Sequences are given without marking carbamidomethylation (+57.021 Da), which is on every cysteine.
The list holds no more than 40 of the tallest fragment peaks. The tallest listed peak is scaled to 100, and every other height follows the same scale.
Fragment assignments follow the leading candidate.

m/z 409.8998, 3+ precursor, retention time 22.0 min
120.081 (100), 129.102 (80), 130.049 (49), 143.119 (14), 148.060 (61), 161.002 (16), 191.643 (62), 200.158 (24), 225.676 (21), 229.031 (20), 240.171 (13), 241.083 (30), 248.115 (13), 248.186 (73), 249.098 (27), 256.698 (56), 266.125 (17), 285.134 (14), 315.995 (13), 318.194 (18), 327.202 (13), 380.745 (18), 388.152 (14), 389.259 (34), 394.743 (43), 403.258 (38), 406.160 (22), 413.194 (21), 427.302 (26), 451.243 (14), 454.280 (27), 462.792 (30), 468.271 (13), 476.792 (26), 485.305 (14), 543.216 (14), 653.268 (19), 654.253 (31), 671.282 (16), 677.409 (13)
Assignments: 148.060 y1, 129.102 b2^2, 427.302 b4, 403.258 b7^2, 476.792 b8^2, 130.049 y1-H2O, 406.160 y3-NH3, 543.216 y4-NH3, 671.282 y5-NH3, 240.171 b2-NH3, 394.743 b7-NH3^2, 468.271 b8-NH3^2, 266.125 internal-QH, 285.134 internal-HF, 413.194 internal-QHF, 120.081 imm. F
Possible identities:
  KKAVIQHFQE, probability 99%
PTMs: none
Formula: C56H90N16O15
Mass error: +0.3 ppm
Bonds covered: 5 of 9
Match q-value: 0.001
Protein: Amyloid-beta precursor protein (APP, P05067)
Location: 428-437
Observed mass: 1226.678 Da

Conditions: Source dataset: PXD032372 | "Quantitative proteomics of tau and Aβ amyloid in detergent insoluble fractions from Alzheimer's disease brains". Taxon: Homo sapiens. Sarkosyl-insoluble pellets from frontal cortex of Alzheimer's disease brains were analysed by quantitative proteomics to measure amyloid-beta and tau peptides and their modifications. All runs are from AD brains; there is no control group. Sample details: material: frontal cortex; clinical group: Alzheimer's disease. The protease used was Lys-N. Run on Orbitrap Eclipse, fragmented with HCD.